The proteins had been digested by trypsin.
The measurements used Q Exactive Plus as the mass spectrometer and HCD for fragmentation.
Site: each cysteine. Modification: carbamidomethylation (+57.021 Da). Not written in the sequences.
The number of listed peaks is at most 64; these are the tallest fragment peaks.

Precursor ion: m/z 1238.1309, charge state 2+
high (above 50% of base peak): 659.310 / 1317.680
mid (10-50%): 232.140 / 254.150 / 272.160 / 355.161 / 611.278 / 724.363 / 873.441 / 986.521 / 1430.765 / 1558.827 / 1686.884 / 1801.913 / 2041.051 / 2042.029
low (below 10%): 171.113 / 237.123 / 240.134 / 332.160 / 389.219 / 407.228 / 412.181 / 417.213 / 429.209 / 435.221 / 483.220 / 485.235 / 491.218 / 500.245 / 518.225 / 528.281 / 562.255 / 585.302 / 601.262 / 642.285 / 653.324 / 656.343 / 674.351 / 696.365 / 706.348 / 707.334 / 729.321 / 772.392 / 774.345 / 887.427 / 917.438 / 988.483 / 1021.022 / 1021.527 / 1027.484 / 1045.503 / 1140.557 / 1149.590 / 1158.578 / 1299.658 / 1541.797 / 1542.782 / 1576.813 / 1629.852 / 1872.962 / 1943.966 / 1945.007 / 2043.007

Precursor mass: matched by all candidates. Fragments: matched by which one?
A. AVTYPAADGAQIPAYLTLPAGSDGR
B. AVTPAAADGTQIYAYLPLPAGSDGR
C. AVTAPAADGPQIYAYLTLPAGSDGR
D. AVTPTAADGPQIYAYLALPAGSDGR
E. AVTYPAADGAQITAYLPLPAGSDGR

Answer A: AVTYPAADGAQIPAYLTLPAGSDGR.

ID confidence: almost certain, 99%
Peak labels: 171.11: b2; 232.14: y2; 240.13: internal PAA; 254.15: b3-H2O; 272.16: b3; 332.16: internal YPA; 355.16: internal PAAD; 407.23: a4; 412.18: internal PAADG; 417.21: b4-H2O; 435.22: b4; 483.22: internal PAADGA; 491.22: y5; 562.26: y6; 585.30: b6-H2O; 642.29: y7-NH3; 656.34: b7-H2O; 659.31: y7; 674.35: b7; 772.39: y8; 873.44: y9; 917.44: b10; 986.52: y10; 1021.02: y21 2+; 1021.53: y21 2+ 13C; 1027.48: b11-H2O; 1045.50: b11; 1140.56: b12-H2O; 1149.59: y11; 1158.58: b12; 1299.66: y13-H2O; 1317.68: y13; 1430.77: y14; 1541.80: y15-NH3; 1558.83: y15; 1629.85: y16; 1686.88: y17; 1801.91: y18; 1872.96: y19; 1943.97: y20; 2041.05: y21; 2042.03: b21